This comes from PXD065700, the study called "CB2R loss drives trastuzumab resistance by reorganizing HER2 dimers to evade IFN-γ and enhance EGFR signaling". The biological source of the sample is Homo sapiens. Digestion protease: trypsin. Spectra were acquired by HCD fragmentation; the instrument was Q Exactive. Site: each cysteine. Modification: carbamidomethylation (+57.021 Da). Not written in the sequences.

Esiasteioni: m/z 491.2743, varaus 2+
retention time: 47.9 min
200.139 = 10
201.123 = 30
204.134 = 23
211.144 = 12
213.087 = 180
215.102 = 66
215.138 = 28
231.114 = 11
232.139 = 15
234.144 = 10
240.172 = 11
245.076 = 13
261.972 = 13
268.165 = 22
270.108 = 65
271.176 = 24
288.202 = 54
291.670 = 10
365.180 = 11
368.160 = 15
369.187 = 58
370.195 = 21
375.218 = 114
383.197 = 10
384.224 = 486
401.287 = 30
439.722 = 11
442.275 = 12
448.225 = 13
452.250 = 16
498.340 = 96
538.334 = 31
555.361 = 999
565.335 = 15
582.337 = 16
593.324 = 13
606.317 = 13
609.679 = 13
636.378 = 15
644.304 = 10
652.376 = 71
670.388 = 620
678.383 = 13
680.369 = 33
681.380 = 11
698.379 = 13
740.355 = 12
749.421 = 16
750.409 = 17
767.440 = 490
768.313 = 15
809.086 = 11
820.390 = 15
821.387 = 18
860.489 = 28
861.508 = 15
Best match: DVPDGPLLR
Confidence: confident
Organism: Homo sapiens | Observed mass: 980.534 Da | Stretches of unproven order: D1-V2, L8-R9
Peak annotations: y2 at 288.202; y3 at 401.287; y4 at 498.340; y5 at 555.361; y6 at 670.388; y7 at 767.440; y7^2 at 384.224; b2 at 215.102; y2-NH3 at 271.176; y5-NH3 at 538.334; y6-H2O at 652.376; y7-NH3 at 750.409; y7-H2O^2 at 375.218; internal PL at 211.144; internal PD at 213.087; internal GPL at 268.165; internal PDG at 270.108